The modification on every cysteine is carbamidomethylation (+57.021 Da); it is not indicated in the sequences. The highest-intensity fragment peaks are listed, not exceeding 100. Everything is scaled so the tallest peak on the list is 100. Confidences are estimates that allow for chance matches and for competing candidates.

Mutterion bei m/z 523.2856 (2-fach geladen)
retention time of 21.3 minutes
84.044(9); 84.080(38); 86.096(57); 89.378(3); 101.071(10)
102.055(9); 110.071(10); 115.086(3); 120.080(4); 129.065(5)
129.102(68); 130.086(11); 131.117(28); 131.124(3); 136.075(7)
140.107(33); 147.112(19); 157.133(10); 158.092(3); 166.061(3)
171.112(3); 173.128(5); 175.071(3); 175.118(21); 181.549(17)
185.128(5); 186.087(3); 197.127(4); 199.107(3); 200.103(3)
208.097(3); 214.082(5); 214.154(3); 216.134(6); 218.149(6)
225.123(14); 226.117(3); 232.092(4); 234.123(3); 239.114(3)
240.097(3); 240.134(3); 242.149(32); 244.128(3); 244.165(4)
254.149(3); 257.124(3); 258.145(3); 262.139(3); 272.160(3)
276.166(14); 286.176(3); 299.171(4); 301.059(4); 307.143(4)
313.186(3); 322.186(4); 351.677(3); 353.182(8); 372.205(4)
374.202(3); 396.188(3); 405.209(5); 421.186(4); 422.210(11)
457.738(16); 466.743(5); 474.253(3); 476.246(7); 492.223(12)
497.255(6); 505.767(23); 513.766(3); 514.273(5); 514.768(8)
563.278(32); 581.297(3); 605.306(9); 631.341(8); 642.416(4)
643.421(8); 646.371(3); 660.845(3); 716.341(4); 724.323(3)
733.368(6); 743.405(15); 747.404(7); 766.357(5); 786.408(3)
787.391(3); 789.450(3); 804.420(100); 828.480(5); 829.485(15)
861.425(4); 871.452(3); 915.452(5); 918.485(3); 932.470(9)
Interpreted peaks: 175.12 (y1 +R) | 276.17 (y2 +T) | 405.21 (y3 +E) | 476.25 (y4 +A) | 563.28 (y5 +S) | 747.40 (y6 +K[+56.0262]) | 374.20 (y6²⁺) | 804.42 (y7 +G) | 932.47 (y8 +Q) | 466.74 (y8²⁺) | 242.15 (b2 +LQ) | 299.17 (b3 +G) | 871.45 (b8) | 158.09 (y1-NH3) | 786.41 (y7-H2O) | 787.39 (y7-NH3) | 915.45 (y8-NH3) | 457.74 (y8-H2O²⁺) | 225.12 (b2-NH3) | 214.15 (a2) | 514.77 (precursor-NH3²⁺) | 84.04 (Imm-E-H2O) | 86.10 (Imm-L/I) | 101.07 (Imm-Q) | 102.06 (Imm-E)
Sequence: LQGK[+56.0262]SAETR
Confidence in the match: 90%
Other contenders: none close
PTMs: propionylation on K4; Source protein: RNA cytosine C(5)-methyltransferase NSUN2 (NSUN2, Q08J23); Residues: 442-450; Species: Homo sapiens

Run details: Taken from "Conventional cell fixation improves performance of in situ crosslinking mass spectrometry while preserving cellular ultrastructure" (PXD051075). Species listed for the study: Escherichia coli and Homo sapiens. Sample conditions: strain: A549; material: cells; treatment: no fixation; dose: 1 mM labeling reagent; time: 30 min labeling; medium: Ham's F-12K with 10% FBS. Peptides were generated by digestion with trypsin. Fragmentation by HCD; spectra measured on Orbitrap Eclipse.